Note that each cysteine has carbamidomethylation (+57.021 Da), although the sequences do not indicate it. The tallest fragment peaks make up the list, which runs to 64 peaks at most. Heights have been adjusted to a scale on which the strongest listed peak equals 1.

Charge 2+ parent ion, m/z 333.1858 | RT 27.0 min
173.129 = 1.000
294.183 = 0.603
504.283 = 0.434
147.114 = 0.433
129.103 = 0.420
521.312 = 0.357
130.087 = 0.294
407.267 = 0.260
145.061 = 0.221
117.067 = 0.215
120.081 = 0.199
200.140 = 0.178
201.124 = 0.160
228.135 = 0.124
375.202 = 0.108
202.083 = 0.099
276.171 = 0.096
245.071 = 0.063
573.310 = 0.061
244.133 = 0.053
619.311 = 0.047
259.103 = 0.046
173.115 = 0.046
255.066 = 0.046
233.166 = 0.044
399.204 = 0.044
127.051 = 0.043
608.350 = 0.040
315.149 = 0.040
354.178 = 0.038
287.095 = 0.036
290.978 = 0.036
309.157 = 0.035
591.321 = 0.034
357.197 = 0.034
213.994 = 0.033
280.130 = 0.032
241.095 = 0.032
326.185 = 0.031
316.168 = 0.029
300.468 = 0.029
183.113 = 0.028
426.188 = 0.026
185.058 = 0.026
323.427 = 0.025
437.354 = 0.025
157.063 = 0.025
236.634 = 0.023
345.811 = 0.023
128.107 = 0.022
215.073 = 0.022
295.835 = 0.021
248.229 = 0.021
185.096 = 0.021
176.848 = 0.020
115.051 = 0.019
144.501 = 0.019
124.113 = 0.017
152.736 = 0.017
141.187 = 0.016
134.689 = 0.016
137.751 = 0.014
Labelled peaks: a2 (117.067); imm. F (120.081); b2-H2O (127.051); y1-H2O (129.103); y1-NH3 (130.087); b2 (145.061); y1 (147.114); int NL-CO (200.140); int SN (202.083); int NL (228.135); b3-H2O (241.095); b3 (259.103); y2-H2O (276.171); y2 (294.183); b4-H2O (354.178); int NLF (375.202); y3 (407.267); y4-NH3 (504.283); y4 (521.312); y5-NH3 (591.321); y5 (608.350)
Ranking:
1. GSNLFK, very strong
Mods: none; Cleavages seen: 5 of 5; Organism: Homo sapiens; Precursor neutral mass: 664.357 Da; Order taken from the database: none

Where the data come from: The sample under study is from Homo sapiens. Enzyme: trypsin. Dissociation method: HCD.